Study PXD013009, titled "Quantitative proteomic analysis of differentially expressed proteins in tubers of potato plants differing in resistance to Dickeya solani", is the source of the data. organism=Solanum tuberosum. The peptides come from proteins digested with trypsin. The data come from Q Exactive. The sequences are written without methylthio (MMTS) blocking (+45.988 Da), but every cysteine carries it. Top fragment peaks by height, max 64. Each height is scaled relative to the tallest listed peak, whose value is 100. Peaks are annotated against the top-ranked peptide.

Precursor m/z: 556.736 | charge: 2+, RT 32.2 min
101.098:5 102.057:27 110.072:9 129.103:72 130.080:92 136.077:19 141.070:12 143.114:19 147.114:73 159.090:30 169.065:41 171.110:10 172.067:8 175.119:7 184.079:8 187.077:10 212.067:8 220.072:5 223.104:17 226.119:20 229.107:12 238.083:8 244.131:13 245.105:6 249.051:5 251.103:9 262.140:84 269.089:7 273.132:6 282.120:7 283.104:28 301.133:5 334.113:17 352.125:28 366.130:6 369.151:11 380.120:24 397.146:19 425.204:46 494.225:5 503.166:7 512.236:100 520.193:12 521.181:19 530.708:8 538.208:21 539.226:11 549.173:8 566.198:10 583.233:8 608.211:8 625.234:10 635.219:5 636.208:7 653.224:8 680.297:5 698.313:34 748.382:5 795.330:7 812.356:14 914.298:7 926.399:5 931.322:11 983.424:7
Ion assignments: y1 (147.114); y2 (262.140); y3 (425.204); y4 (512.236); y5 (698.313); y6 (812.356); y7 (926.399); y8 (983.424); y1-H2O (129.103); y2-H2O (244.131); y4-H2O (494.225); y5-H2O (680.297); y6-NH3 (795.330); b3-H2O (283.104); b4-H2O (397.146); b5-H2O (583.233); a1 (102.057); int SY (251.103); int SYD (366.130); imm(Y) (136.077); imm(W) (159.090)
Suggested sequence: EGNNWSYDK
ID confidence: very strong, 99%
Monoisotopic mass: 1111.4571 Da
Bond coverage: 8 of 8
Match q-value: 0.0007
Observed mass: 1111.457 Da